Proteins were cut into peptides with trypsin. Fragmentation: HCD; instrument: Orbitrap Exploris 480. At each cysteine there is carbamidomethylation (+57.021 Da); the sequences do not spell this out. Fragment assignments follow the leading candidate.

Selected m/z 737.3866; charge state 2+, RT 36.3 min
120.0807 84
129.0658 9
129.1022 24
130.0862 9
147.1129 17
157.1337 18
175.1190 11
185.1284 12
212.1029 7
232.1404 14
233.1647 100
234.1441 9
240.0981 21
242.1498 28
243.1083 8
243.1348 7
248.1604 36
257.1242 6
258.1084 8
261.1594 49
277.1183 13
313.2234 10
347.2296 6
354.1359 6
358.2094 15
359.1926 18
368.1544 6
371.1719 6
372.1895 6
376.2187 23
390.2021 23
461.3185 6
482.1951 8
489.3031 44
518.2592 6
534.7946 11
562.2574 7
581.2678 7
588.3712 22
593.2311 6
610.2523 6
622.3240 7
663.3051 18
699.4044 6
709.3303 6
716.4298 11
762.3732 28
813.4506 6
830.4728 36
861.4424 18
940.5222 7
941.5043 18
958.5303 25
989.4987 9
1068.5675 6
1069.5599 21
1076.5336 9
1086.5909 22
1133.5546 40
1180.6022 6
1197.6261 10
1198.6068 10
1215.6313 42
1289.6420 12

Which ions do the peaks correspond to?
* 175.12 = y1 +R
* 232.14 = y2 +G
* 562.26 = y5 +SQD
* 663.31 = y6 +T
* 762.37 = y7 +V
* 861.44 = y8 +V
* 989.50 = y9 +Q
* 1076.53 = y10 +S
* 1133.55 = y11 +G
* 1289.64 = y13 +GV
* 185.13 = b2 +AI
* 242.15 = b3 +G
* 157.13 = a2
* 372.19 = int. VGSQ

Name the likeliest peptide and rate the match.
AIGVGSQVVTSQDGR
Certainty: very strong, 99%

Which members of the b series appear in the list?
b2 and b3.

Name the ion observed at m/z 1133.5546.
mz=1133.5546; ion=y11; description=the last 11 residues (GSQVVTSQDGR), charge 1+

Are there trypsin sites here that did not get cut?
Missed sites: 0.